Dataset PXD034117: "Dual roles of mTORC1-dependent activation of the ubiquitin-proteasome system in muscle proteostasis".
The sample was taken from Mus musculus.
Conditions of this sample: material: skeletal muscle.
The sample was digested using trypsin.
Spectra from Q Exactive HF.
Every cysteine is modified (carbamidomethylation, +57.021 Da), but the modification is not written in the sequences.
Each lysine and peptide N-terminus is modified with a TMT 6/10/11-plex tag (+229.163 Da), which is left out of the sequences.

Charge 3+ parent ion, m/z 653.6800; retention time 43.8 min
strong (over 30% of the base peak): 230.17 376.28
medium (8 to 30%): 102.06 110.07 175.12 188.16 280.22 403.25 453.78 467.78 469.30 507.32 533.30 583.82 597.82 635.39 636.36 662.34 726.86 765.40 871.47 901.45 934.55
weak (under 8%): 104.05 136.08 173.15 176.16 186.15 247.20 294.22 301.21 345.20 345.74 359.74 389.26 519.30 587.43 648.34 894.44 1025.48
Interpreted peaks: y(1) at 376.28, y(2) at 507.32, y(3) at 636.36, y(4) at 765.40, y(5) at 894.44, y(6) at 1025.48, b(1) at 587.43, b(1)(2+) at 294.22, b(2)(2+) at 359.74, b(3)(2+) at 403.25, b(4) at 934.55, b(4)(2+) at 467.78, b(5)(2+) at 533.30, b(6)(2+) at 597.82, b(7)(2+) at 662.34, b(8)(2+) at 726.86, Imm-E at 102.06, Imm-M at 104.05, tag ion at 230.17
Proposed peptide: KMSEMEEEMK
Confidence: 99%
Mods: only the fixed ones | Explained intensity: 62% | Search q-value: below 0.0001 | Protein: Protein phosphatase 1 regulatory subunit 12B (Ppp1r12b, Q8BG95) | Taxon: Mus musculus | Residues whose order the peaks leave open: none